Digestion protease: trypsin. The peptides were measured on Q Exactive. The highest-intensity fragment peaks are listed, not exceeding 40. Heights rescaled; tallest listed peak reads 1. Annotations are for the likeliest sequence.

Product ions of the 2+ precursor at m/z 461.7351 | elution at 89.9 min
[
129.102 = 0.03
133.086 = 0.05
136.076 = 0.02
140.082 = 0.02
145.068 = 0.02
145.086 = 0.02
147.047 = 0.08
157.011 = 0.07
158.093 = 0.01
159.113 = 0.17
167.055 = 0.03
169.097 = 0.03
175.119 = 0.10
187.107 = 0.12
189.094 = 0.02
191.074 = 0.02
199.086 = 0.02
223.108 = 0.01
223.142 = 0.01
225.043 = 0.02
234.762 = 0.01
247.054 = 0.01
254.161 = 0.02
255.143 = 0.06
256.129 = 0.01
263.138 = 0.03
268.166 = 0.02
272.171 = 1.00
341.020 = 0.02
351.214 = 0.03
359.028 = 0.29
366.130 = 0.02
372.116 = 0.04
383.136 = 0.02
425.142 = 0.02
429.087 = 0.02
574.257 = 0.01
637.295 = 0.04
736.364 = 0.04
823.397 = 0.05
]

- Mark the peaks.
  272.17 = y2 | 159.11 = a2 | 187.11 = b2 | 175.12 = y1 | 255.14 = y2-NH3 | 823.40 = y7 | 637.30 = y5 | 736.36 = y6 | 169.10 = b2-H2O | 268.17 = b3-H2O | 366.13 = int SYD | 254.16 = y2-H2O | 136.08 = Y immonium | 158.09 = y1-NH3

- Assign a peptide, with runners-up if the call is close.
  VSVSYDPR
Posterior probability: 0.99

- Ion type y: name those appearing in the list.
  y1, y2, y5, y6 and y7.

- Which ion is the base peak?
  m/z 272.171 is labelled y2, which refers to the last 2 residues (PR), charge 1+.